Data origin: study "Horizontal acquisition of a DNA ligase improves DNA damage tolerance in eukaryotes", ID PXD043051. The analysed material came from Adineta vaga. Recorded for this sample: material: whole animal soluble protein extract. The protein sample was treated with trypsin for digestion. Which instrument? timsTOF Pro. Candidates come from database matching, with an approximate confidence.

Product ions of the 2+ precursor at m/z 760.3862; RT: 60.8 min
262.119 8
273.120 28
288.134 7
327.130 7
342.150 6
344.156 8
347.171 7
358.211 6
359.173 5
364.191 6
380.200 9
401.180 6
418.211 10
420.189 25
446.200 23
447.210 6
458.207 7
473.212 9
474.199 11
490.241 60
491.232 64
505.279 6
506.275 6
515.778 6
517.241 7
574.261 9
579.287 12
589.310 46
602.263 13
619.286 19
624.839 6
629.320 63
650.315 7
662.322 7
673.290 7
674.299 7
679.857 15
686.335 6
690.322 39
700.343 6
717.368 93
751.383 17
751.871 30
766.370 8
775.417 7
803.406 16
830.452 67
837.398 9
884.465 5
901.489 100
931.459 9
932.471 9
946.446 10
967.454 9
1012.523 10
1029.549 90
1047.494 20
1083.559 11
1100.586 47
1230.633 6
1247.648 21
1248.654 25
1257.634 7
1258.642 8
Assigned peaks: [(490.241, "y3 +WER"), (589.310, "y4 +V"), (717.368, "y5 +Q"), (830.452, "y6 +I"), (901.489, "y7 +A"), (1029.549, "y8 +Q"), (1100.586, "y9 +A"), (1247.648, "y10 +F"), (273.120, "b3 +SGQ"), (420.189, "b4 +F"), (619.286, "b6 +AQ"), (690.322, "b7 +A"), (803.406, "b8 +I"), (931.459, "b9 +Q"), (700.343, "y5-NH3"), (884.465, "y7-NH3"), (506.275, "y8-H2O^2"), (1083.559, "y9-NH3"), (1230.633, "y10-NH3"), (473.212, "b5-H2O"), (474.199, "b5-NH3"), (602.263, "b6-NH3"), (673.290, "b7-NH3"), (1012.523, "b10-H2O"), (662.322, "a7"), (751.383, "parent-H2O^2"), (751.871, "parent-NH3^2"), (347.171, "QFA internal"), (418.211, "FAQA internal"), (932.471, "b9 M+1"), (1248.654, "y10 M+1")]
Peptide call: SGQFAQAIQVWER
Confidence in the match: 0.99
Precursor mass error: -0.1 ppm | Share of listed intensity explained: 68% | Bonds covered: 8 of 12 | Observed mass: 1518.758 Da | Residues the ladder does not order: S1-Q3, W11-R13